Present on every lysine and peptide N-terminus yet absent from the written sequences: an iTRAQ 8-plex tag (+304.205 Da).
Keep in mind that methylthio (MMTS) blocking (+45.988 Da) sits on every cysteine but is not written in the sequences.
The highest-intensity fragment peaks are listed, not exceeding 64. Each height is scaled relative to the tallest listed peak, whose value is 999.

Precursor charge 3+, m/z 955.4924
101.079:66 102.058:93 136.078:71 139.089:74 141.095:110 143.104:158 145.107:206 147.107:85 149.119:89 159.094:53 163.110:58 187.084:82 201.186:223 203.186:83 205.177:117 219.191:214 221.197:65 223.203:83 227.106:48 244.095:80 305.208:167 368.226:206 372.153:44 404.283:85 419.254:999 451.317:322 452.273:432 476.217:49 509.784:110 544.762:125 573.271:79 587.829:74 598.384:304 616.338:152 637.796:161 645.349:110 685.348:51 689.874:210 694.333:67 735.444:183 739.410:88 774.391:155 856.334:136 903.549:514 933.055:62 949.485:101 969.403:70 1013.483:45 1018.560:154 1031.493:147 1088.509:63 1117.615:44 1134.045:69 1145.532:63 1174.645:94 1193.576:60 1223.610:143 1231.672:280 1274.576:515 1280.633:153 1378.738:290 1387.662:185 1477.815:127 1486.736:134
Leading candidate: NPEEEQGGEIVFGGVDPAHFK
Match confidence: 0.99
Other candidates: nothing close
Molecular formula: C114[13C]14H194N32[15N]2O40 | Monoisotopic mass: 2863.4602 Da | Error: -1.7 ppm | Matched intensity: 61% | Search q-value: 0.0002 | Observed mass: 2863.455 Da | Order not fixed by the main ion series: P2-E3, E5-Q6, G14-V15, P17-A18
Peak annotations:
101.079 66 unknown
102.058 93 unknown
136.078 71 unknown
139.089 74 unknown
141.095 110 unknown
143.104 158 unknown
145.107 206 unknown
147.107 85 unknown
149.119 89 unknown
159.094 53 unknown
163.110 58 unknown
187.084 82 unknown
201.186 223 unknown
203.186 83 unknown
205.177 117 unknown
219.191 214 unknown
221.197 65 unknown
223.203 83 unknown
227.106 48 unknown
244.095 80 internal GGE
305.208 167 unknown
368.226 206 y3++
372.153 44 internal EQGG
404.283 85 unknown
419.254 999 b1+
451.317 322 y1+
452.273 432 y5++
476.217 49 unknown
509.784 110 y6++
544.762 125 unknown
573.271 79 unknown
587.829 74 y8++
598.384 304 y2+
616.338 152 y9++
637.796 161 unknown
645.349 110 b3+
685.348 51 unknown
689.874 210 y10++
694.333 67 unknown
735.444 183 y3+
739.410 88 y11++
774.391 155 b4+
856.334 136 unknown
903.549 514 unknown
933.055 62 unknown
949.485 101 precursor-H2O+++
969.403 70 unknown
1013.483 45 b6-H2O+
1018.560 154 y6+
1031.493 147 b6+
1088.509 63 b7+
1117.615 44 unknown
1134.045 69 b19++
1145.532 63 b8+
1174.645 94 y8+
1193.576 60 unknown
1223.610 143 y20++
1231.672 280 y9+
1274.576 515 b9+
1280.633 153 unknown
1378.738 290 y10+
1387.662 185 b10+
1477.815 127 y11+
1486.736 134 b11+

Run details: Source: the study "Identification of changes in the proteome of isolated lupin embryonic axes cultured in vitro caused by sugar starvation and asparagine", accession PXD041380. Species in the dataset: Lupinus albus and Lupinus mutabilis. Sample conditions: material: embryonic axes; time: 96 h in vitro culture; medium: Heller medium. The protease here was trypsin. The peptides were measured on Q Exactive.